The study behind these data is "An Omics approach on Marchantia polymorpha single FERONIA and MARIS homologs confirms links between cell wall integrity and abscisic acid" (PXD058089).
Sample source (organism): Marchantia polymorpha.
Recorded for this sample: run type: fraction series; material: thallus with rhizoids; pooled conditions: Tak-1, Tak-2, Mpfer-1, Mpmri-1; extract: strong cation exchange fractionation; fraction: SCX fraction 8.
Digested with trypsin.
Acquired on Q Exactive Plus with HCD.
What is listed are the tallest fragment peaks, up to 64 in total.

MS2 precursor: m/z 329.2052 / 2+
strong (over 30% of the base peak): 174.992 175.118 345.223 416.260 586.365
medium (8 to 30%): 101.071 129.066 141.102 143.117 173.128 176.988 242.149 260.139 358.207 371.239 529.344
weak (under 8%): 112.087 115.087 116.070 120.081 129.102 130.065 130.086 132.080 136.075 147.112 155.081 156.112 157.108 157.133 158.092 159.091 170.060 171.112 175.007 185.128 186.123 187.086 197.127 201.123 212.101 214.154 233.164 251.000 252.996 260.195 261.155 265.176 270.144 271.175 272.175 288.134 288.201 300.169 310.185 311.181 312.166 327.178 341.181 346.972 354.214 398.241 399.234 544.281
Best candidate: AGLAGLR - 99%
Modified residues: none | Chemical formula: C28H52N10O8 | Calculated monoisotopic mass: 656.3970 Da | Precursor mass error: -1.7 ppm | Explained intensity: 56% | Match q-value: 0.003 | Measured neutral mass: 656.396 Da | Order taken from the database: none
Matched peaks: 175.118: y1, 288.201: y2, 345.223: y3, 416.260: y4, 529.344: y5, 265.176: y5^2, 586.365: y6, 129.066: b2, 242.149: b3, 157.108: y1-H2O, 158.092: y1-NH3, 271.175: y2-NH3, 399.234: y4-NH3, 101.071: a2, 214.154: a3, 143.117: internal GL-CO, 157.133: internal LA-CO, 171.112: internal GL, 185.128: internal LA, 112.087: imm(R-NH3)